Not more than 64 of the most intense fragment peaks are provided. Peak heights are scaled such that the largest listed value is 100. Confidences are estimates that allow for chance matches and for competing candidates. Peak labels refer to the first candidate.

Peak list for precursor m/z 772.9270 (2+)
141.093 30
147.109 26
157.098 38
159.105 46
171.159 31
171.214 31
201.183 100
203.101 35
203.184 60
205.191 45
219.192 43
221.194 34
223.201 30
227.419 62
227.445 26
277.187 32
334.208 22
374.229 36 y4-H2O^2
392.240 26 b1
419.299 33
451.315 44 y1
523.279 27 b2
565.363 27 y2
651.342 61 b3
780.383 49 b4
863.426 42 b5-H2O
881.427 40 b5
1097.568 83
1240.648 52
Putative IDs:
1. [iTRAQ8plex]-SMQETVNK[iTRAQ8plex] (prob. 99%)
Mass error: -6.1 ppm
Share of listed intensity explained: 29%
Backbone bonds with an ion: 7 of 7
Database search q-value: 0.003
From protein: CAP-Gly domain containing linker protein 1 (CLIP1, A0A452FNI0)
Location: 827-834
Species: Capra hircus
Measured neutral mass: 1543.839 Da
Order not fixed by the main ion series: none

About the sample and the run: Derived from Capra hircus. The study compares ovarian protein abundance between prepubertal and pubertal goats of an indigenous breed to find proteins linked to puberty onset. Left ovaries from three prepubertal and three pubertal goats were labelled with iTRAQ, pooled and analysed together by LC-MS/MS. Sample details: strain: Anhui white goat; material: ovary; itraq mix: prepubertal and pubertal ovaries. Protease used: trypsin. The spectra were recorded on Q Exactive HF.